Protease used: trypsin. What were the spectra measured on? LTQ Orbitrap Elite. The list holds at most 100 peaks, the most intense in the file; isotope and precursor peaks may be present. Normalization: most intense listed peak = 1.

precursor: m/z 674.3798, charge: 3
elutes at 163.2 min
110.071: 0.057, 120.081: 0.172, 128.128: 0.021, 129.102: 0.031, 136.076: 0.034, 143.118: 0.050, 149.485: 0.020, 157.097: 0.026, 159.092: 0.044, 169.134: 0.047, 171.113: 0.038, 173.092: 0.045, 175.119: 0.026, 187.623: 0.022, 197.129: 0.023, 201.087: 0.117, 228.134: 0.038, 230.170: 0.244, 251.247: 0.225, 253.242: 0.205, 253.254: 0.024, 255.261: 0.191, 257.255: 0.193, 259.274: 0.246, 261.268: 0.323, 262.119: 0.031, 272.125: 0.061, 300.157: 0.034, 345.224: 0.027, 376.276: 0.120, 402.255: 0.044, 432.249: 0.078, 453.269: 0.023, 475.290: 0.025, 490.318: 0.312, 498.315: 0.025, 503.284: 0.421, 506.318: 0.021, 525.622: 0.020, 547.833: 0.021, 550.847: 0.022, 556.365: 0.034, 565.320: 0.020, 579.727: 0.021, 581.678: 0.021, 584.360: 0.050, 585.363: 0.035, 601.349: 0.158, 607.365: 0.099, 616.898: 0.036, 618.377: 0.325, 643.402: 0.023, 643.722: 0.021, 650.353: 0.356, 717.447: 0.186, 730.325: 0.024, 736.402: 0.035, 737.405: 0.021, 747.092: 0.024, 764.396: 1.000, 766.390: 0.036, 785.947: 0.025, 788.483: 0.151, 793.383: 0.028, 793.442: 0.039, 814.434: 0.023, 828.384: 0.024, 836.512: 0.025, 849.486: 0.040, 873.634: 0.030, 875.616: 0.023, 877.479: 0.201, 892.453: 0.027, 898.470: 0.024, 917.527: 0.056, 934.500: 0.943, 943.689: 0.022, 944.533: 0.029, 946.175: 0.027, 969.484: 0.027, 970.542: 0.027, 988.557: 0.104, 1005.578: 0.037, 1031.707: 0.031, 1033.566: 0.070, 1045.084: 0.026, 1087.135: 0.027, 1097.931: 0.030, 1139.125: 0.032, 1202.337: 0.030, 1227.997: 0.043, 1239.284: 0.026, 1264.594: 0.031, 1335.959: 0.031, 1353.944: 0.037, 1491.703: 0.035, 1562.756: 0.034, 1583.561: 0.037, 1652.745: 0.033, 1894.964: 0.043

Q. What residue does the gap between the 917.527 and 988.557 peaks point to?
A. Delta = 71.030; match: alanine (A) (residue mass 71.037).

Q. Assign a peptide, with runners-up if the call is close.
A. (+229.16)-MAAFNLGVAEAVQNK(+229.16), 99%

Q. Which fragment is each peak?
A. 120.081 = imm(F) | 128.128 = reporter ion | 129.102 = internal-GV-CO | 143.118 = internal-LG-CO | 157.097 = internal-GV | 171.113 = internal-LG | 173.092 = internal-AE-CO | 201.087 = internal-AE | 228.134 = internal-NL | 230.170 = cleaved tag | 262.119 = internal-FN | 272.125 = internal-AEA | 300.157 = internal-VAE | 376.276 = y1 | 432.249 = b2 | 475.290 = a3 | 490.318 = y2 | 503.284 = b3 | 601.349 = y3-NH3 | 618.377 = y3 | 650.353 = b4 | 717.447 = y4 | 736.402 = a5 | 737.405 = a5 isotope | 764.396 = b5 | 788.483 = y5 | 849.486 = a6 | 877.479 = b6 | 917.527 = y6 | 934.500 = b7 | 988.557 = y7 | 1005.578 = a8 | 1033.566 = b8

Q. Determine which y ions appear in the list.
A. y1, y2, y3, y4, y5, y6 and y7.